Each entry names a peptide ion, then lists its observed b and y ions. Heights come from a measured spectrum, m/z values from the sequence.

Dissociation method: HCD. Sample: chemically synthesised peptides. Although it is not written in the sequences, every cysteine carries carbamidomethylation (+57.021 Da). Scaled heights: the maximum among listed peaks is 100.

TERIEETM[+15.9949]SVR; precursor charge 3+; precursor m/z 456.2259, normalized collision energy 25
175.119 15 y1+
181.113 1 y3++
194.103 1 b3++
231.098 15 b2+
250.645 1 b4++
254.631 10 y4++
274.187 10 y2+
305.155 37 y5++
315.166 19 b5++
361.219 100 y3+
369.676 1 y6++
379.688 22 b6++
387.199 10 b3+
430.211 16 b7++
500.283 16 b4+
503.729 6 b8++
508.255 70 y4+
568.790 44 y9++
609.302 38 y5+
629.325 44 b5+
633.311 43 y10++
738.345 20 y6+
758.368 60 b6+
859.416 18 b7+
867.388 4 y7+

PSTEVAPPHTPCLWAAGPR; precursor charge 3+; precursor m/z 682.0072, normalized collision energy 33
165.100 1 y3++
175.119 8 y1+
185.092 22 b2+
272.172 1 y2+
286.140 7 b3+
329.193 6 y3+
400.230 7 y4+
415.182 26 b4+
458.730 8 b9++
465.734 1 y8++
471.267 10 y5+
509.254 4 b10++
514.251 21 b5+
514.261 21 y9++
564.785 3 y10++
585.288 13 b6+
633.314 14 y11++
657.347 14 y6+
681.840 12 y12++
682.341 18 b7+
730.367 100 y13++
765.885 14 y14++
770.431 8 y7+
779.393 5 b8+
815.420 4 y15++
879.941 4 y16++
916.452 3 b9+
930.461 14 y8+
930.465 14 y17++
973.981 7 y18++
1017.500 2 b10+
1027.514 80 y9+
1128.562 21 y10+
1265.621 7 y11+
1362.674 14 y12+
1459.726 9 y13+

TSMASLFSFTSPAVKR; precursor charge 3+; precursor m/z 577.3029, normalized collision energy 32
175.119 25 y1+
189.087 81 b2+
237.163 1 y4++
285.690 26 y5++
303.214 14 y2+
320.127 12 b3+
329.206 11 y6++
379.730 7 y7++
391.165 8 b4+
402.282 8 y3+
453.264 15 y8++
473.319 9 y4+
496.780 29 y9++
570.372 70 y5+
591.281 3 b6+
626.856 15 y11++
657.404 76 y6+
670.372 37 y12++
705.891 45 y13++
738.349 3 b7+
758.452 100 y7+
771.411 23 y14++
814.927 9 y15++
825.381 2 b8+
905.520 52 y8+
992.552 100 y9+
1139.621 49 y10+
1252.705 6 y11+
1339.737 5 y12+

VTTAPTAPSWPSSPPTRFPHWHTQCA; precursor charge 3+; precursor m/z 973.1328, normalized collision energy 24
201.123 10 b2+
250.086 1 y2+
302.171 7 b3+
373.208 11 b4+
470.261 1 b5+
479.192 1 y4+
571.309 1 b6+
616.251 5 y5+
642.346 6 b7+
802.330 3 y6+
817.886 5 y13++
904.918 1 y15++
953.444 20 y16++
1012.510 1 b10+
1036.442 1 y8+
1046.484 4 y17++
1090.000 2 y18++
1138.526 69 y19++
1174.045 10 y20++
1224.569 7 y21++
1273.095 100 y22++
1308.614 5 y23++
1359.138 8 y24++
1409.661 1 y25++
1634.765 3 y13+
1905.881 2 y16+

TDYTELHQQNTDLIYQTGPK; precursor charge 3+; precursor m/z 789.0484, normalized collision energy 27
147.113 5 y1+
217.082 64 b2+
244.166 12 y2+
301.187 11 y3+
380.145 23 b3+
402.235 11 y4+
403.724 6 y7++
481.193 6 b4+
530.293 13 y5+
615.773 12 b10++
666.297 12 b11++
693.357 100 y6+
723.320 8 b6+
723.810 30 b12++
753.383 6 y13++
806.441 66 y7+
821.913 24 y14++
860.378 8 b7+
878.455 18 y15++
919.525 26 y8+
942.976 16 y16++
988.437 8 b8+
993.500 52 y17++
1034.552 41 y9+
1075.032 55 y18++
1116.496 9 b9+
1132.545 16 y19++
1135.599 15 y10+
1230.539 7 b10+
1249.642 13 y11+
1446.613 8 b12+
1505.759 6 y13+

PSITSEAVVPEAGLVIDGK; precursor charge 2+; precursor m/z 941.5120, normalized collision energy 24
147.113 6 y1+
204.134 7 y2+
298.176 8 b3+
319.161 17 y3+
399.224 9 b4+
486.256 6 b5+
615.298 8 b6+
686.336 17 b7+
785.404 25 b8+
884.472 42 b9+
998.552 100 y10+
1097.620 31 y11+
1196.688 17 y12+
1267.726 16 y13+

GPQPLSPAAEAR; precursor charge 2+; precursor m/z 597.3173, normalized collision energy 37
155.081 31 b2+
175.119 16 y1+
246.156 12 y2+
283.140 12 b3+
307.666 3 y6++
380.193 4 b4+
614.326 25 y6+
701.358 21 y7+
814.442 9 y8+
911.495 100 y9+
1039.553 5 y10+

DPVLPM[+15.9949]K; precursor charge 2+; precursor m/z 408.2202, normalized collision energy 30
147.113 6 y1+
213.087 20 b2+
294.148 13 y2+
312.155 19 b3+
350.707 25 y6++
391.201 100 y3+
425.239 3 b4+
504.285 33 y4+
603.353 16 y5+
700.406 1 y6+

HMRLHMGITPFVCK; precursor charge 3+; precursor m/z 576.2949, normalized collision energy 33
147.113 49 y1+
269.107 9 b2+
307.143 100 y2+
325.670 13 y5++
338.179 53 b5++
376.194 3 y6++
403.699 17 b6++
406.212 26 y3+
425.208 8 b3+
432.210 79 b7++
488.752 43 b8++
538.292 12 b4+
539.276 60 b9++
553.280 10 y4+
587.802 22 b10++
595.296 6 y10++
650.333 59 y5+
661.336 63 b11++
675.351 34 b5+
710.871 18 b12++
729.889 8 y12++
751.381 24 y6+
795.409 19 y13++
863.413 12 b7+
921.486 20 y8+
976.497 12 b8+
1052.527 5 y9+
1077.544 10 b9+

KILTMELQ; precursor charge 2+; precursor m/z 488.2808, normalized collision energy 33
147.076 100 y1+
242.186 3 b2+
260.160 21 y2+
294.183 1 b5++
355.270 7 b3+
456.318 4 b4+
520.244 1 y4+
587.359 6 b5+
716.401 17 b6+
829.485 9 b7+

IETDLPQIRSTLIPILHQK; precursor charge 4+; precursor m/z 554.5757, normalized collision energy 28
147.113 5 y1+
243.134 47 b2+
275.171 4 y2+
344.182 2 b3+
368.229 83 y6++
412.230 10 y3+
459.209 5 b4+
525.314 20 y4+
533.798 1 b9++
548.670 13 y14+++
572.293 7 b5+
586.365 4 y15+++
627.838 11 b11++
638.398 9 y5+
658.390 5 y17+++
684.380 9 b12++
735.451 100 y6+
773.975 2 y13++
822.501 54 y14++
848.535 2 y7+
879.043 10 y15++
936.557 6 y16++
1254.669 4 b11+
1367.753 2 b12+

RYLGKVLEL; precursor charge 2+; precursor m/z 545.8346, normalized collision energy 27
132.102 8 y1+
261.145 25 y2+
309.690 4 b5++
320.172 4 b2+
359.224 14 b6++
374.229 20 y3+
415.766 51 b7++
433.256 19 b3+
473.297 3 y4+
480.287 100 b8++
490.277 12 b4+
618.372 49 b5+
658.413 4 y6+
717.441 83 b6+
771.497 2 y7+
830.525 87 b7+
934.561 3 y8+
959.567 8 b8+

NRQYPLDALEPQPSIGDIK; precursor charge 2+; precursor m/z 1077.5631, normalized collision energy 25
147.113 10 y1+
260.197 53 y2+
432.245 15 y4+
545.329 5 y5+
562.273 14 b4+
729.414 50 y7+
887.437 79 b7+
947.968 23 b17++
954.525 77 y9+
958.474 10 b8+
1004.510 11 b18++
1071.558 25 b9+
1083.568 13 y10+
1196.652 7 y11+
1200.601 100 b10+
1267.689 52 y12+
1425.712 44 b12+
1592.853 8 y15+
1609.797 6 b14+
1722.881 10 b15+
1894.929 34 b17+

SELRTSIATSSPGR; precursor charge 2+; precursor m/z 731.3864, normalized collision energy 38
175.119 43 y1+
217.082 36 b2+
232.140 5 y2+
329.193 21 y3+
330.166 4 b3+
416.225 7 y4+
486.267 13 b4+
503.257 11 y5+
566.807 3 y11++
604.305 17 y6+
623.349 100 y12++
674.347 6 b6+
675.342 39 y7+
787.431 7 b7+
788.426 15 y8+
858.468 10 b8+
875.458 30 y9+
959.516 8 b9+
976.506 47 y10+
1046.548 7 b10+
1133.580 14 b11+
1287.654 7 b13+